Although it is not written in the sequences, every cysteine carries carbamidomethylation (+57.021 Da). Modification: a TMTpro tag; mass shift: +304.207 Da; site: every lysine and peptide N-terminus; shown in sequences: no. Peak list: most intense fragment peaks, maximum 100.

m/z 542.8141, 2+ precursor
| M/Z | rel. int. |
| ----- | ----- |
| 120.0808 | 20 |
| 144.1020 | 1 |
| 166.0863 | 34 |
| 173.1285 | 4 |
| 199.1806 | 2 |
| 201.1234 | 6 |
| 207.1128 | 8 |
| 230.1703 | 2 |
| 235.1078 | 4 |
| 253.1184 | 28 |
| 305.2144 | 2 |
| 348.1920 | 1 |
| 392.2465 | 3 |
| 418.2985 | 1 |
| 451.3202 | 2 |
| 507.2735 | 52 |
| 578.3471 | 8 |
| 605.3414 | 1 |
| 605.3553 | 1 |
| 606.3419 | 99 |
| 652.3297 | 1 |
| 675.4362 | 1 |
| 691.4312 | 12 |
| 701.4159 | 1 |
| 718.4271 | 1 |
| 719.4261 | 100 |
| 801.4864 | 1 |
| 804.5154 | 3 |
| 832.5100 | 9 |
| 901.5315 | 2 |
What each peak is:
mz,ion
166.0863,y1
253.1184,y2
392.2465,b1
507.2735,b2
606.3419,b3
719.4261,b4
832.5100,b5
235.1078,y2-18
348.1920,y3-18
701.4159,b4-18
901.5315,b6-18
691.4312,a4
804.5154,a5
173.1285,internal-LS-28
201.1234,internal-LS
120.0808,Imm-F
305.2144,intact tag
Candidates:
#1 SDVLLSF (prob. 0.99)
Mods: only the fixed ones; Chemical formula: C44[13C]7H82N8[15N]2O15; Share of listed intensity explained: 92%; Cleavages seen: 6 of 6; Species: Rattus norvegicus; Termini: one end was not made by the enzyme; Residues whose order the peaks leave open: none

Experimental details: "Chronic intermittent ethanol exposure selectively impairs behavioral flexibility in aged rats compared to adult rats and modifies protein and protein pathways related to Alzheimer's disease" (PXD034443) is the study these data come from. Organism of origin: Rattus norvegicus. Conditions of this sample: material: hippocampus; time: young adult (8 weeks old at start); tmt mix: ethanol gavage and water gavage rats; fraction: 3. The proteins were cleaved with trypsin. MS/MS acquired on Q Exactive HF.